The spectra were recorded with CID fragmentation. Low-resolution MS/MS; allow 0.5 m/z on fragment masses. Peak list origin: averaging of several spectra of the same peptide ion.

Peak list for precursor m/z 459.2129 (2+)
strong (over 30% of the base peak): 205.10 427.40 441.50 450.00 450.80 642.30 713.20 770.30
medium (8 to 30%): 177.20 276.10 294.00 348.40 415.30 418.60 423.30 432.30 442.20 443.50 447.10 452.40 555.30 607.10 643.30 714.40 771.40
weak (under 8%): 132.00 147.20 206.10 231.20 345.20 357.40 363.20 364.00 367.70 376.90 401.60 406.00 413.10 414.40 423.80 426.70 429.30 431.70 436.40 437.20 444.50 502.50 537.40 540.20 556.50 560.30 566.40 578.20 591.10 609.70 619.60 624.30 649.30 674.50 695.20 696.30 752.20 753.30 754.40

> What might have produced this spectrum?
FGASNM(ox)FK - 99%

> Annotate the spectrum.
y1 +K at 147.20 | y2 +F at 294.00 | y3 +M(ox) at 441.50 | y4 +N at 555.30 | y5 +S at 642.30 | y6 +A at 713.20 | y7 +G at 770.30 | b2 +FG at 205.10 | b3 +A at 276.10 | b4 +S at 363.20 | y3-H2O at 423.30 | y6-H2O^2 at 348.40 | b4-H2O at 345.20 | b6-NH3 at 607.10 | a2 at 177.20 | parent-H2O^2 at 450.00 | y5 M+1 at 643.30

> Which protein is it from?
Chromodomain helicase hrp1 (hrp1, Q9US25), residues 880 to 887 (other genes whose proteins hold it: 1).

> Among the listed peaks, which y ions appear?
y1, y2, y3, y4, y5, y6 and y7.

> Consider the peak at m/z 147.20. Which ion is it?
mz=147.20; ion=y1; description=the last residue (K), charge 1+